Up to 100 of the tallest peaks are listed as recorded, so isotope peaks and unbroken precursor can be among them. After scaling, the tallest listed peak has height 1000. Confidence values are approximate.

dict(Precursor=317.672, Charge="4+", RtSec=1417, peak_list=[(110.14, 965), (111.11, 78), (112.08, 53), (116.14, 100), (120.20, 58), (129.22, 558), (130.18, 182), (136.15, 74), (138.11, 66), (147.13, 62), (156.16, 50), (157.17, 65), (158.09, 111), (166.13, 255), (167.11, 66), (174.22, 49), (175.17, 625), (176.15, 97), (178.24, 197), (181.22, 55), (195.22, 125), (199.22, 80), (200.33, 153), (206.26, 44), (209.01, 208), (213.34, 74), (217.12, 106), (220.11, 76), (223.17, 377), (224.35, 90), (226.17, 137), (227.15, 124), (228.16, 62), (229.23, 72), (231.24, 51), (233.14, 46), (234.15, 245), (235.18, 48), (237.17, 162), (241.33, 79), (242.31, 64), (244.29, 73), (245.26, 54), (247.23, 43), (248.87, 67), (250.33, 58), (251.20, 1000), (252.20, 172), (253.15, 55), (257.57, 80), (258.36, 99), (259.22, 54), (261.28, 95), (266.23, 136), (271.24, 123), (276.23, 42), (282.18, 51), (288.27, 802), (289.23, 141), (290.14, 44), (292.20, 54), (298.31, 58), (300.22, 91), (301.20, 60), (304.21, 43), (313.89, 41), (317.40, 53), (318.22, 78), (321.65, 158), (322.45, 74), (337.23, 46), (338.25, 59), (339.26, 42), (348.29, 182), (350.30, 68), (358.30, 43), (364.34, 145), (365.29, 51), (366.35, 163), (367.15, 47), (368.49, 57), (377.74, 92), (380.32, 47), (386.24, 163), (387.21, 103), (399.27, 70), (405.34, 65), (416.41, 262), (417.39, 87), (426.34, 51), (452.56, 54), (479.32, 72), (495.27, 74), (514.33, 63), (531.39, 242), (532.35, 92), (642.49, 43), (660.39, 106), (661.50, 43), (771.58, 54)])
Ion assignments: 110.14 Imm-H | 157.17 y1-H2O | 175.17 y1 | 223.17 a2 | 251.20 b2 | 266.23 y4(2+) | 271.24 y2-NH3 | 288.27 y2 | 364.34 b3 | 365.29 b3 iso1 | 416.41 y3 | 417.39 y3 iso1 | 479.32 b4 | 531.39 y4 | 532.35 y4 iso1 | 660.39 y5 | 661.50 y5 iso1
Candidates:
#1 LHLDEEDKLR, probability 99%
Mods: none
Matched intensity: 41%
Protein: Kynureninase (KYNU, Q16719)
Position in protein: 31-40
Organism: Homo sapiens
Termini: one end was not made by the enzyme

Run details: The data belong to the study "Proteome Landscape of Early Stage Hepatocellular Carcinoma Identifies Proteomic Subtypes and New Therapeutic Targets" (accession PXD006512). Derived from Homo sapiens. Protease: trypsin. Note that the data were acquired on Orbitrap Fusion with HCD fragmentation. Low-resolution MS/MS; allow 0.5 m/z on fragment masses.